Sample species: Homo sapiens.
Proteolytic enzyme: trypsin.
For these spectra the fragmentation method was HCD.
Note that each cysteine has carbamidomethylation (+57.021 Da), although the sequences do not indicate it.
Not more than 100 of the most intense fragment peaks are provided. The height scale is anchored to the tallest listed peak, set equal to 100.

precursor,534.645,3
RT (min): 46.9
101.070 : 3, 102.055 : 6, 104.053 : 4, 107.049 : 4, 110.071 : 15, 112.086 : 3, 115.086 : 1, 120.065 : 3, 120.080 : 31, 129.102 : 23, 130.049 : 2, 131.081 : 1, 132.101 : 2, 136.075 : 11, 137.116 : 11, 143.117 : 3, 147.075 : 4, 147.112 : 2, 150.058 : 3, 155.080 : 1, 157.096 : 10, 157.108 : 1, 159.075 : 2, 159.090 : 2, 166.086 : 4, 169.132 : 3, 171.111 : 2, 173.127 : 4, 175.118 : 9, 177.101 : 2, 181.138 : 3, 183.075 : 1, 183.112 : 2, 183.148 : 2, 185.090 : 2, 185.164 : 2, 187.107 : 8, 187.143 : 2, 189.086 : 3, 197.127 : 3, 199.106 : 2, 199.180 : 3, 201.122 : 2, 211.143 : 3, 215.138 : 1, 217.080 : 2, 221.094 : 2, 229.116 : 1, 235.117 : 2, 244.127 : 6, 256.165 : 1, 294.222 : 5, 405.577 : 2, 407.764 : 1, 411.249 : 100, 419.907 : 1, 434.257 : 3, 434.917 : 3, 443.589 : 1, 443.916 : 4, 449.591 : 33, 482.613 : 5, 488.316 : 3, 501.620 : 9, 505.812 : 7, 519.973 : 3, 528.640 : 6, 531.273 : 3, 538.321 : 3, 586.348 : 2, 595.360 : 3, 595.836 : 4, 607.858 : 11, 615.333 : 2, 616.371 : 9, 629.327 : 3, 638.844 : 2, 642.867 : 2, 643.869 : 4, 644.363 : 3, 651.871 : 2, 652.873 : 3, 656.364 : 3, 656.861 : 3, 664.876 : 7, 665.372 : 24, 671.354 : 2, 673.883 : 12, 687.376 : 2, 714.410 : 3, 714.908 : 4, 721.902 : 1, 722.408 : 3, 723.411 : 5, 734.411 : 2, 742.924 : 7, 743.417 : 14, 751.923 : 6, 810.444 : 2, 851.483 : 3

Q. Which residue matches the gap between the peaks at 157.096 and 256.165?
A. Spacing 99.069 -> valine (V), residue mass 99.068.

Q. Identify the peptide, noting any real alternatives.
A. VGVN[Deamidated]GFGRIGRLVTR
Chance of being right: 0.99
Competing matches: nothing close

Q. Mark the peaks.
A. 112.086 is imm(R-NH3); 120.080 is imm(F); 129.102 is a2+; 157.096 is b2+; 157.108 is y1-H2O+; 175.118 is y1+; 256.165 is b3+; 407.764 is y7++; 449.591 is y12+++; 482.613 is y13+++; 488.316 is y4+; 501.620 is y14+++; 505.812 is y9-NH3++; 528.640 is parent-H2O+++; 607.858 is y11-NH3++; 616.371 is y11++; 664.876 is y12-H2O++; 665.372 is y12-NH3++; 673.883 is y12++; 714.410 is b14++; 714.908 is y13-NH3++; 723.411 is y13++; 742.924 is y14-H2O++; 743.417 is y14-NH3++; 751.923 is y14++